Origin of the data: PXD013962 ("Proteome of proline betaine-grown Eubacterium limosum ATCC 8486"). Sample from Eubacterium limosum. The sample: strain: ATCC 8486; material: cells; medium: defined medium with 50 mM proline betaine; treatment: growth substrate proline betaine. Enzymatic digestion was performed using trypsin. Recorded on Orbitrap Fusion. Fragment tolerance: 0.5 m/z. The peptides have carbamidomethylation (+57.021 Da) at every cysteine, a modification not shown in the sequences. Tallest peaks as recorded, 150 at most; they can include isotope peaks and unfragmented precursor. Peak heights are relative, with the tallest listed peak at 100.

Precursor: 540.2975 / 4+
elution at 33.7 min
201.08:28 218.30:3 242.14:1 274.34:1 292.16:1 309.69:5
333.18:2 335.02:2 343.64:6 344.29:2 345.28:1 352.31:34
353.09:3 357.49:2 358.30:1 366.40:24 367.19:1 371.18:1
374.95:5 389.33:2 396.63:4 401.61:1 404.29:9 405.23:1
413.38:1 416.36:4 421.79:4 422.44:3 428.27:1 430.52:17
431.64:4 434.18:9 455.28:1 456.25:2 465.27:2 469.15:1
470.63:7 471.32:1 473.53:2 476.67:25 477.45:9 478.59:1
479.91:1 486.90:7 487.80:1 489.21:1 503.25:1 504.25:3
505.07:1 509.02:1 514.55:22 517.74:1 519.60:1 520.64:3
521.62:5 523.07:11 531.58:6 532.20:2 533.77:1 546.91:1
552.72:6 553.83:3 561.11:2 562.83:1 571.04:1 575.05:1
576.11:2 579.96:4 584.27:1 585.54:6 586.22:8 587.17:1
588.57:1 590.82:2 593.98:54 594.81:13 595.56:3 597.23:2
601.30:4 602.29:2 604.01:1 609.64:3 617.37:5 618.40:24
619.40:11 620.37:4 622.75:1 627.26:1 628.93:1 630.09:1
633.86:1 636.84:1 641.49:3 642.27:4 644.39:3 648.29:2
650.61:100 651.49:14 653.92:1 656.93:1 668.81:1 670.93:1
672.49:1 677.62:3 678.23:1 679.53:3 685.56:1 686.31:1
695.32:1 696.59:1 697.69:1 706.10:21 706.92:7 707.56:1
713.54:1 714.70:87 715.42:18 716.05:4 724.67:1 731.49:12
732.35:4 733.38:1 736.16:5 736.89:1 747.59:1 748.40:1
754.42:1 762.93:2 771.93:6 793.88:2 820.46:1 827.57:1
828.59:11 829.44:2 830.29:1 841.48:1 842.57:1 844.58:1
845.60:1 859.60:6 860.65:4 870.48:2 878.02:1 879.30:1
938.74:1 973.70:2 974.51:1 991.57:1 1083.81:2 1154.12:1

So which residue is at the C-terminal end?
Lysine, written K.

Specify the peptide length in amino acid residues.
Peptide length = 19 residues.

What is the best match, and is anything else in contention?
1) KFIDNIQIFTHLANVADAK (prob. 0.99)

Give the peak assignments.
218.30 y2
404.29 y4
617.37 y6
520.64 y10++
593.98 y11++
650.61 y12++
434.18 y12+++
714.70 y13++
476.67 y13+++
514.55 y14+++
389.33 b3
504.25 b4
618.40 b5
731.49 b6
366.40 b6++
859.60 b7
430.52 b7++
486.90 b8++
679.53 b11++
736.16 b12++
405.23 y4 isotope
505.07 b4 isotope
619.40 b5 isotope
732.35 b6 isotope

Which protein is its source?
O-acetylhomoserine aminocarboxypropyltransferase (B2M23_03855, A0AAC9QSA2), residues 357 to 375; it is shared, with other genes numbering 1.

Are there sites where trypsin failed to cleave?
Total missed: 1 (after K1).

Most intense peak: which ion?
Identity of m/z 650.61: y12++ - the last 12 residues (IFTHLANVADAK), charge 2+.

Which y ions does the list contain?
y2, y4, y6, y10, y11, y12, y13 and y14.